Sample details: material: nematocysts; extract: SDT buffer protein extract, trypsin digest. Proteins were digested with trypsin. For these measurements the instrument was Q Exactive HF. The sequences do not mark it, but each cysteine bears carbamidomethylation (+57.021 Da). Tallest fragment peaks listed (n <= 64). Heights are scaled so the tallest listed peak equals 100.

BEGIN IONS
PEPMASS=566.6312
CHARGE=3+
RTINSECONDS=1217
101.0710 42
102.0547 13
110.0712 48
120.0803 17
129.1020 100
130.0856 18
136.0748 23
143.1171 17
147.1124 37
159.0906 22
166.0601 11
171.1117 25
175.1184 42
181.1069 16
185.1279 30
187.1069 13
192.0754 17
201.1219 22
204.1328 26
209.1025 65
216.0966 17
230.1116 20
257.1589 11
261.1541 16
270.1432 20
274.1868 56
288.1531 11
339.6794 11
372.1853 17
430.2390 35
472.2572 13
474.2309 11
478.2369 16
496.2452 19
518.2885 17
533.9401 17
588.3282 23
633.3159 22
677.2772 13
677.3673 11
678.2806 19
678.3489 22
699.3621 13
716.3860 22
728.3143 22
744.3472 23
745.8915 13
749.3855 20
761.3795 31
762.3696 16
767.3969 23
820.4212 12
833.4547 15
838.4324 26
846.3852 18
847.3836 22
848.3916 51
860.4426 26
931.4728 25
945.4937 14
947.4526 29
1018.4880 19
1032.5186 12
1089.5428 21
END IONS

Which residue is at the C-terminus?
That is lysine (K).

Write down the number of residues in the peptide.
A total of 16 residues.

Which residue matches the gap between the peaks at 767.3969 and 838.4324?
Measured gap 71.0355 versus residue mass 71.0371: a match to alanine (A).

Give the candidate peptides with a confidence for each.
AHSSILSAAVQDKENK (0.99)

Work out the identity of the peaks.
129.1020,y1-H2O+
209.1025,b2+
110.0712,immonium H
101.0710,immonium Q
147.1124,y1+
761.3795,y6+
860.4426,y7+
838.4324,b9+
931.4728,y8+
744.3472,y6-NH3+
767.3969,b8+
678.3489,b7-H2O+
633.3159,y5+
1089.5428,y10+
230.1116,internal SAA
270.1432,internal SSI-H2O
749.3855,b8-H2O+
496.2452,b5+
130.0856,y1-NH3+
518.2885,y4+
372.1853,y3-H2O+
261.1541,y2+
478.2369,b5-H2O+
181.1069,a2+
102.0547,immonium E
820.4212,b9-H2O+
339.6794,b7-H2O++
288.1531,internal SSI